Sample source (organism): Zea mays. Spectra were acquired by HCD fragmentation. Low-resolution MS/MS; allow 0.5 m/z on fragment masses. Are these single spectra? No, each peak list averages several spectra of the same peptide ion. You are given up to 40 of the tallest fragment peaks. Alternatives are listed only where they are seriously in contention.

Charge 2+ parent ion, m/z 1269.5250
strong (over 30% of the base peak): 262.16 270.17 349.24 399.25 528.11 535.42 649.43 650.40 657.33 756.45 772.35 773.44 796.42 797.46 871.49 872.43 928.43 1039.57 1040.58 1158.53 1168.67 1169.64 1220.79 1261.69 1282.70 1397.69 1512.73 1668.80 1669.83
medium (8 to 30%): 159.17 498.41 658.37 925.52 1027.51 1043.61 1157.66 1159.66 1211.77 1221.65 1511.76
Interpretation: VPGDEEEDGVDDLENEFNWSDK
Confidence: confident, 99%
Alternative assignments: none in contention
Modifications: none | Formula: C107H152N26O46 | Share of listed intensity explained: 42% | Backbone bonds with an ion: 13 of 21 | Order not shown by the fragments: V1-E5, D11-L13, D21-K22
Annotated peaks: y2 262.16; y3 349.24; y4 535.42; y5 649.43; y6 796.42; y7 925.52; y8 1039.57; y9 1168.67; y12 1511.76; b5 498.41; b7 756.45; b8 871.49; b9 928.43; b10 1027.51; Imm-W 159.17; b8 M+1 872.43; y9 M+1 1169.64